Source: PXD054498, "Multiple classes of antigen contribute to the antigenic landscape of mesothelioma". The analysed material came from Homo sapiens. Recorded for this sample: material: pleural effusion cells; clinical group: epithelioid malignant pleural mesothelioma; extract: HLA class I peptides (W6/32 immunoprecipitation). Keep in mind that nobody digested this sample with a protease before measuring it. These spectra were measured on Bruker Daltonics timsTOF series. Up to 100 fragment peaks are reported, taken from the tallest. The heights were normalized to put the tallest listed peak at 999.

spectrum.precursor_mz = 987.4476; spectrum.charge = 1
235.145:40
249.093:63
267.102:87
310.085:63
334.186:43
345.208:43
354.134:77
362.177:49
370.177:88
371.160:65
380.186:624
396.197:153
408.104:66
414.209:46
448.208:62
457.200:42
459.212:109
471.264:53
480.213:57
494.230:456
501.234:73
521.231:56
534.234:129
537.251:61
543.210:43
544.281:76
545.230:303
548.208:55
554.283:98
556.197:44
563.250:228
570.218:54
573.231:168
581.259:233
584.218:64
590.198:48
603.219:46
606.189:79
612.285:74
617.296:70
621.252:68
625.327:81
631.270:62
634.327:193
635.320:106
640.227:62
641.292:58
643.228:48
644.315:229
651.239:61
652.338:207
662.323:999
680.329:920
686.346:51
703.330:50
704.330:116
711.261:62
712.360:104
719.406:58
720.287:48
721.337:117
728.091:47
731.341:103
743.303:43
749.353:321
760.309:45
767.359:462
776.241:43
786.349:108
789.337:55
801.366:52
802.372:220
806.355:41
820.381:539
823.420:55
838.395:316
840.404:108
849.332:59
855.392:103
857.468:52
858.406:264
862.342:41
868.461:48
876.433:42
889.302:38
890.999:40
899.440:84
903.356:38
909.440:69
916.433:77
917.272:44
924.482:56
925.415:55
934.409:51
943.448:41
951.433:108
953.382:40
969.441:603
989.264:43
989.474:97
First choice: EHINSVSAM 99%
Modified residues: none
Formula: C40H66N12O15S
Error: -8.9 ppm
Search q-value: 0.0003
Taxon: Homo sapiens
Order not fixed by the main ion series: none
Peak identities: 267.102 = b(2), 380.186 = b(3), 494.230 = b(4), 563.250 = b(5)-H2O, 581.259 = b(5), 652.338 = a(6), 662.323 = b(6)-H2O, 680.329 = b(6), 703.330 = y(7)-H2O, 704.330 = y(7)-NH3, 721.337 = y(7), 749.353 = b(7)-H2O, 767.359 = b(7), 820.381 = b(8)-H2O, 838.395 = b(8), 840.404 = y(8)-H2O, 858.406 = y(8), 969.441 = p-H2O